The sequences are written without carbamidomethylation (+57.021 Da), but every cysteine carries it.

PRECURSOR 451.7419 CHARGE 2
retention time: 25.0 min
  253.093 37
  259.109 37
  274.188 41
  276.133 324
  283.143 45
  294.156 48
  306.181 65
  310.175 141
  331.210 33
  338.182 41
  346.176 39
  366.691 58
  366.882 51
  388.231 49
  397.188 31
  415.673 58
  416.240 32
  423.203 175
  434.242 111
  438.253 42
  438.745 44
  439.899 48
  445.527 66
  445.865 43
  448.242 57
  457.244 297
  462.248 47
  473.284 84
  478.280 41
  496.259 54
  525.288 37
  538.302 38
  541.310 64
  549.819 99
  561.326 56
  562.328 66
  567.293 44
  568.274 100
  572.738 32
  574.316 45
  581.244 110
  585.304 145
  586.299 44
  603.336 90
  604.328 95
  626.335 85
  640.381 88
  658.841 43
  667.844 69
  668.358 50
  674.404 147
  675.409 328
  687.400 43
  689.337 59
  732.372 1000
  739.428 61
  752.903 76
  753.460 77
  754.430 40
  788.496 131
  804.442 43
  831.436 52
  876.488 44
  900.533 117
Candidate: AVFQFYK
P(correct): 0.98
Elemental formula: C46H63N9O10; Theoretical neutral mass: 901.4698 Da; Precursor mass error: -0.6 ppm; Share of listed intensity explained: 34%; Backbone bonds with an ion: 5 of 6; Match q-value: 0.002; From protein: Methionine synthase (metH, Q1DAW7); Protein positions: 962-968; Organism: Myxococcus xanthus; Neutral mass: 901.469 Da
Ions assigned: y5 732.372; y3 457.244; int(FQF) 423.203; y4 585.304; y2 310.175; y4-NH3 568.274; y5++ 366.691; y6 831.436; y4-H2O 567.293
Probable co-eluting peptide: TGVPTFLVGHVTK, 3+, precursor 452.59. Ions: y5 541.310; y6 640.381; y7 753.460; y8 900.533

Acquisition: The biological source of the sample is Myxococcus xanthus DK 1622. Experimental condition: strain: DK1622 background; material: cells. The protease used was trypsin. Instrument: Orbitrap Exploris 480, HCD.